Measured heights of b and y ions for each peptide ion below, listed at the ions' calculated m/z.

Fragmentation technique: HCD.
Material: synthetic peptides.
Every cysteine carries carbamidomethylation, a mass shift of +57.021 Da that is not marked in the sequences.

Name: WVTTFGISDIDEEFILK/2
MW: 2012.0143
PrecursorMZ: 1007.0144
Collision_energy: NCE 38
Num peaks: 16
147.1128 290 y1+
260.1969 559 y2+
286.1550 999 b2+
373.2809 240 y3+
387.2027 300 b3+
520.3494 500 y4+
649.3920 210 y5+
778.4345 200 y6+
805.4243 20 b7+
1121.5725 80 y9+
1208.6045 260 y10+
1321.6886 50 y11+
1378.7101 170 y12+
1525.7784 40 y13+
1626.8262 20 y14+
1727.8738 10 y15+

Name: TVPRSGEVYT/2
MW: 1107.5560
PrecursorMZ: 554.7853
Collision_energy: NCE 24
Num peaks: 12
120.0655 230 y1+
201.1234 539 b2+
283.1288 370 y2+
364.1903 30 b7++
382.1973 10 y3+
413.7245 60 b8++
454.7273 599 y8++
495.2562 70 b9++
727.3734 100 b7+
826.4418 649 b8+
908.4472 999 y8+
989.5051 210 b9+

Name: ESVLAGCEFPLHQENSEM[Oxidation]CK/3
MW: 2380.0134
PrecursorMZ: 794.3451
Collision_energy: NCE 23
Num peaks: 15
217.0819 50 b2+
316.1503 170 b3+
429.2344 90 b4+
500.2715 60 b5+
589.7319 30 y9++
694.8003 170 y11++
768.3345 110 y12++
832.8558 100 y13++
912.8711 140 y14++
941.3818 999 y15++
976.9004 689 y16++
1033.4424 320 y17++
1041.3976 30 y8+
1082.9767 40 y18++
1388.5933 20 y11+

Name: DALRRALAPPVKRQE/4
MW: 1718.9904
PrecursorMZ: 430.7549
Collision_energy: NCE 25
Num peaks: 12
148.0604 32 y1+
280.6612 32 y4++
322.1944 32 b9+++
398.7430 226 b7++
427.2481 97 y7++
432.2201 97 y3+
434.2616 999 b8++
482.7880 64 b9++
531.3143 64 b10++
560.3151 226 y4+
580.8486 64 b11++
659.3835 32 y5+

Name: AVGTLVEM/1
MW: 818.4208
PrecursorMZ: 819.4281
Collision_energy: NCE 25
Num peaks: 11
171.1128 40 b2+
228.1343 20 b3+
279.1009 110 y2+
329.1819 240 b4+
378.1693 100 y3+
442.2660 999 b5+
491.2534 120 y4+
541.3344 729 b6+
592.3011 30 y5+
649.3225 90 y6+
670.3770 330 b7+

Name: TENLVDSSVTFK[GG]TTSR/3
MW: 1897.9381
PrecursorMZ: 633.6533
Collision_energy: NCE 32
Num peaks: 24
175.1190 90 y1+
231.0975 559 b2+
262.1510 90 y2+
345.1405 310 b3+
353.6957 40 y5++
363.1987 120 y3+
427.2299 50 y6++
458.2245 130 b4+
464.2463 430 y4+
477.7538 90 y7++
557.2930 60 b5+
614.3200 40 y10++
671.8335 70 y11++
672.3199 70 b6+
706.3842 440 y5+
721.3677 70 y12++
777.9097 20 y13++
853.4526 460 y6+
954.5003 999 y7+
1053.5687 220 y8+
1140.6007 170 y9+
1227.6328 140 y10+
1342.6598 330 y11+
1441.7281 90 y12+